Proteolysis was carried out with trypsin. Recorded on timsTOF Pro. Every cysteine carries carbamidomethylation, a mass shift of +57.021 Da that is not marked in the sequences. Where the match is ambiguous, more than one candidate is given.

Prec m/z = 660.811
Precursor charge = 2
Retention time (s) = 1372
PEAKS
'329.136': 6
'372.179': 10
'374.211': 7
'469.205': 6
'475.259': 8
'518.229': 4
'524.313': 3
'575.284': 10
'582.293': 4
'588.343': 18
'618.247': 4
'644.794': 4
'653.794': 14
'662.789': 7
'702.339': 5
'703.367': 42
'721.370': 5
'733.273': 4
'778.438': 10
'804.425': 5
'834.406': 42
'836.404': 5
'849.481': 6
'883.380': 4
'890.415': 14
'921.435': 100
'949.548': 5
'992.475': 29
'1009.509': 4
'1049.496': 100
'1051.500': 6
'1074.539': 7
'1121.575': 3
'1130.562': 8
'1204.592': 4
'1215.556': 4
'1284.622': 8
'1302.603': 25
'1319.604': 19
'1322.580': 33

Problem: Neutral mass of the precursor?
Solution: 1319.607 Da. Working: subtract the proton mass 1.00728 from the m/z, then multiply by 2.

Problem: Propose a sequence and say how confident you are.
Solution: DGVGASMDITQAR, 99%

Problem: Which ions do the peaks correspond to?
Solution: 374.211 is y3+, 469.205 is b6-H2O+, 475.259 is y4+, 588.343 is y5+, 618.247 is b7+, 703.367 is y6+, 733.273 is b8+, 834.406 is y7+, 921.435 is y8+, 992.475 is y9+, 1049.496 is y10+, 1130.562 is y11-H2O+

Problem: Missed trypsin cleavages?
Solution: It has none.

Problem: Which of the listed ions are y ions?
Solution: y3, y4, y5, y6, y7, y8, y9 and y10.

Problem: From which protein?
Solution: Aminopeptidase (PDIGIT_LOCUS14916, A0A9W4USV9), residues 114 to 126.